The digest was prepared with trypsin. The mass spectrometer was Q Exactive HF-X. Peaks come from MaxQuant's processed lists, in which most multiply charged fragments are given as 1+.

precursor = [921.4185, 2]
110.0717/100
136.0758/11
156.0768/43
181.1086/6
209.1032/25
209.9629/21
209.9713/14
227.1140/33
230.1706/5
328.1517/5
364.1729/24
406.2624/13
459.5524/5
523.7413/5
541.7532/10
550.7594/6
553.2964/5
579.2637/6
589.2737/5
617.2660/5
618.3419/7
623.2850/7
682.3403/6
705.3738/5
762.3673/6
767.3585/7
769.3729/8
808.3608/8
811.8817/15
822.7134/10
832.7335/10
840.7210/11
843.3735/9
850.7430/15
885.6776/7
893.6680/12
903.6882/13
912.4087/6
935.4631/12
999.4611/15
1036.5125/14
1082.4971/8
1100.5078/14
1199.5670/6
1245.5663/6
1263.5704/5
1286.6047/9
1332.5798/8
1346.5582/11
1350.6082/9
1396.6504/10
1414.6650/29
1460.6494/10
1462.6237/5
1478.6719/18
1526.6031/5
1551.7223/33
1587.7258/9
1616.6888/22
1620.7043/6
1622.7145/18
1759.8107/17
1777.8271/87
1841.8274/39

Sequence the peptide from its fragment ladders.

Precursor record: m/z 921.4185 | charge 2+ | neutral mass 1840.822 Da.

y series, read from the C-terminus, starting from water plus a proton (19.018):
y1 156.0768: +137.0590 = H
y2 227.1140: +71.0372 = A
y3 364.1729: +137.0589 = H
y5 579.2637: +215.0908 = maybe N + T, or Q + S; order not shown
y7 843.3735: +264.1098 = maybe T + Y; order not shown
Last y ion to MH+: 998.46 = residues not identified by this step

b ions in order from the N-terminus, measured from a proton (1.007):
b1 406.2624: +405.2551 = T with the terminal +304.21
b2 553.2964: +147.0340 = M(+15.99)
b3 682.3403: +129.0439 = E
b4 769.3729: +87.0326 = S
b6 999.4611: +230.0882 = maybe E + T; order not shown
b7 1100.5078: +101.0467 = T
b8 1263.5704: +163.0626 = Y
b9 1350.6082: +87.0378 = S
b10 1478.6719: +128.0637 = Q
Remaining mass between the last b ion and MH+ - H2O: 345.15 = residues not identified by this step

So far the sequence reads (+304.21)-TM(+15.99)ES[230.0882 Da]TYSQHAH, with masses in place of the unread parts.

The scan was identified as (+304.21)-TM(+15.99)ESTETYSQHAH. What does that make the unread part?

230.0882 Da is TE, whose residues add up to 230.090.
The peptide's calculated mass is 1840.822 Da.

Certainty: 99%
Assigned peaks:
ion	m/z
H immonium	110.0717
Y immonium	136.0758
y1	156.0768
y2-H2O	209.1032
y2	227.1140
y3	364.1729
b1	406.2624
b2	553.2964
y5	579.2637
b3-CH4SO	618.3419
b3	682.3403
b4-CH4SO	705.3738
b4	769.3729
b11^2	808.3608
y7	843.3735
p-H2O^2	912.4087
b6-CH4SO	935.4631
b6	999.4611
b7-CH4SO	1036.5125
b7-H2O	1082.4971
b7	1100.5078
b8-H2O	1245.5663
b8	1263.5704
b9-CH4SO	1286.6047
b9	1350.6082
b10-CH4SO	1414.6650
b10-H2O	1460.6494
b10	1478.6719
b11-CH4SO	1551.7223
p	1841.8274